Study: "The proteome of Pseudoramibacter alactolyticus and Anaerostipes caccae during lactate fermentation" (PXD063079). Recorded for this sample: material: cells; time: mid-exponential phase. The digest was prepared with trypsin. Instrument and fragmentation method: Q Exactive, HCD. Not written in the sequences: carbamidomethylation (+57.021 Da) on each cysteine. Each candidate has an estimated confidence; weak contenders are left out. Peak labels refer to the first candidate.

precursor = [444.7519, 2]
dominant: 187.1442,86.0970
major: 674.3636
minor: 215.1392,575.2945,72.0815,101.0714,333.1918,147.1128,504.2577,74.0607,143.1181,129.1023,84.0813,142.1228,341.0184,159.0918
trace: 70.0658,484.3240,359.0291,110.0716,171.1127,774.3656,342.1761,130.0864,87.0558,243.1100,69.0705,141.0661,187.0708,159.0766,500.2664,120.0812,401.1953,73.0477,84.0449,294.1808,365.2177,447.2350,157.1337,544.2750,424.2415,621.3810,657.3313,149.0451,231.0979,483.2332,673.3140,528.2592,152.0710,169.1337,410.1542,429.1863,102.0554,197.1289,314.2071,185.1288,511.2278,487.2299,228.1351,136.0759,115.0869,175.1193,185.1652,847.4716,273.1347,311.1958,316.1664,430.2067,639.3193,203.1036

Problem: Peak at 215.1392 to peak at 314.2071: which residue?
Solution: A gap of 99.0679 fits valine (V), residue mass 99.0684.

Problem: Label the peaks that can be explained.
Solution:
| m/z | ion |
|---|---|
| 147.1128 | y1 |
| 333.1918 | y2 |
| 447.2350 | y3 |
| 504.2577 | y4 |
| 575.2945 | y5 |
| 674.3636 | y6 |
| 215.1392 | b2 |
| 314.2071 | b3 |
| 129.1023 | y1-H2O |
| 130.0864 | y1-NH3 |
| 316.1664 | y2-NH3 |
| 430.2067 | y3-NH3 |
| 487.2299 | y4-NH3 |
| 657.3313 | y6-NH3 |
| 197.1289 | b2-H2O |
| 74.0607 | a1 |
| 187.1442 | a2 |
| 143.1181 | int VA-CO |
| 171.1127 | int VA |
| 228.1351 | int VAG |
| 243.1100 | int AGN |
| 342.1761 | int VAGN |
| 429.1863 | int AGNW |
| 72.0815 | imm(V) |
| 84.0813 | imm(K-NH3) |
| 86.0970 | imm(L/I) |
| 87.0558 | imm(N) |
| 159.0918 | imm(W) |

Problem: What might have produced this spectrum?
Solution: TIVAGNWK - secure

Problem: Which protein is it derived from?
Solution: Triosephosphate isomerase (tpiA, B0MGD1, Anaerostipes caccae), residues 4 to 11.

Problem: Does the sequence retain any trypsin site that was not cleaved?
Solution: Missed cleavages: none.

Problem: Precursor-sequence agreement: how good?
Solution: The expected m/z is 444.7505, making the error +3.1 ppm.